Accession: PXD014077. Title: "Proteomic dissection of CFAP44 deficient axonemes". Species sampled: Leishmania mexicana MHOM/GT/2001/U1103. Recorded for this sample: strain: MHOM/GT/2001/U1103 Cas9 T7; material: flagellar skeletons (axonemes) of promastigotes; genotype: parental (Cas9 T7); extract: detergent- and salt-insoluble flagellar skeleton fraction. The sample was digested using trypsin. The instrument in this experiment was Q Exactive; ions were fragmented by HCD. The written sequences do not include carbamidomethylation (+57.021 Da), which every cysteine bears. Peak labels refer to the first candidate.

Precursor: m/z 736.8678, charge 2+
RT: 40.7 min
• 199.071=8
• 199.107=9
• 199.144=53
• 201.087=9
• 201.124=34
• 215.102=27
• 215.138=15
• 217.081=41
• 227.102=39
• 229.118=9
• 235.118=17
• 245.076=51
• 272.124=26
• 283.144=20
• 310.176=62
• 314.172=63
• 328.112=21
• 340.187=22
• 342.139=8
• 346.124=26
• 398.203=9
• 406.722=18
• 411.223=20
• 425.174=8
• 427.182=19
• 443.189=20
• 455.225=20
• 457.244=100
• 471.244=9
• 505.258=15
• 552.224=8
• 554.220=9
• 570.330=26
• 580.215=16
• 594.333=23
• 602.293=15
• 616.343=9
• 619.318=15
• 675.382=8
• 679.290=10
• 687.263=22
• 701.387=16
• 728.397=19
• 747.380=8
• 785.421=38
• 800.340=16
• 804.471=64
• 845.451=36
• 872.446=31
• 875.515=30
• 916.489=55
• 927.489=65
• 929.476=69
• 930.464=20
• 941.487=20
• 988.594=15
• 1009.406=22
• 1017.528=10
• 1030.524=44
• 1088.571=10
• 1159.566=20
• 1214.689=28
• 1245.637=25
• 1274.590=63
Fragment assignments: 199.144 [b2]; 310.176 [y2]; 314.172 [b3]; 328.112 [internal DET-18]; 346.124 [internal DET]; 457.244 [y3]; 570.330 [y4]; 728.397 [y6]; 785.421 [y7]; 872.446 [y8]; 929.476 [y9]; 1030.524 [y10]; 1159.566 [y11]; 1274.590 [y12]
Best hit: VVDETGSGGTIFYK (prob. 99%)
Formula: C66H101N15O23 | Monoisotopic mass: 1471.7195 Da | Precursor mass error: +1.1 ppm | Explained intensity: 38% | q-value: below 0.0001 | Organism: Leishmania mexicana | Observed mass: 1471.721 Da | Stretches of unproven order: G9-T10, Y13-K14